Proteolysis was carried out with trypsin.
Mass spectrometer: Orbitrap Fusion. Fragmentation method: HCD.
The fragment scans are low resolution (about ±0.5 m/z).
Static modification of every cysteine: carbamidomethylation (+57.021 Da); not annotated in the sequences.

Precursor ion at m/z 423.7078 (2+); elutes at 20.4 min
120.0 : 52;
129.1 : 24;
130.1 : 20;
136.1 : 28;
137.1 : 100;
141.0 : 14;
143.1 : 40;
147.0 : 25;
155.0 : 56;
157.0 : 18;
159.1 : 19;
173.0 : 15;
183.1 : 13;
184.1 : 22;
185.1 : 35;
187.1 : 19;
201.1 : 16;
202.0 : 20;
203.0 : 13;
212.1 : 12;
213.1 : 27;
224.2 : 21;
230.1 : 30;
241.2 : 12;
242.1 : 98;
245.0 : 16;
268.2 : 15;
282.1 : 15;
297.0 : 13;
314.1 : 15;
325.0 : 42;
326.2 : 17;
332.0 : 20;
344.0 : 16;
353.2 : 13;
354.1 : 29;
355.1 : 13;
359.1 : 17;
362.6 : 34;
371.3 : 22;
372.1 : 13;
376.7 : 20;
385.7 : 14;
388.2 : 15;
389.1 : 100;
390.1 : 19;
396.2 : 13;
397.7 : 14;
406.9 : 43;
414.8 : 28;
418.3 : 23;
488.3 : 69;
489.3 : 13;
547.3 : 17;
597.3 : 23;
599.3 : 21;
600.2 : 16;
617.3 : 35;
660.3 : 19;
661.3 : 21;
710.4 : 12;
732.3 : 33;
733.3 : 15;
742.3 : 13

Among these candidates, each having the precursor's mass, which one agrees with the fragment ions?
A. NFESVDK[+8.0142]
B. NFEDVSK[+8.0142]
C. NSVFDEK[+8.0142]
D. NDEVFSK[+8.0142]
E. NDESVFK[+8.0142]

(D)
For the b and y ions, the match counts are 2 for A, 3 for B, 3 for C, 9 for D and 7 for E.

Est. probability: 99%
Matched peaks: 155.0 = y1; 242.1 = y2; 389.1 = y3; 488.3 = y4; 617.3 = y5; 732.3 = y6; 230.1 = b2; 359.1 = b3; 137.1 = y1-H2O; 224.2 = y2-H2O; 599.3 = y5-H2O; 212.1 = b2-H2O; 213.1 = b2-NH3; 202.0 = a2; 414.8 = prec-H2O²⁺; 120.0 = immonium F; 390.1 = y3 M+1; 489.3 = y4 M+1; 733.3 = y6 M+1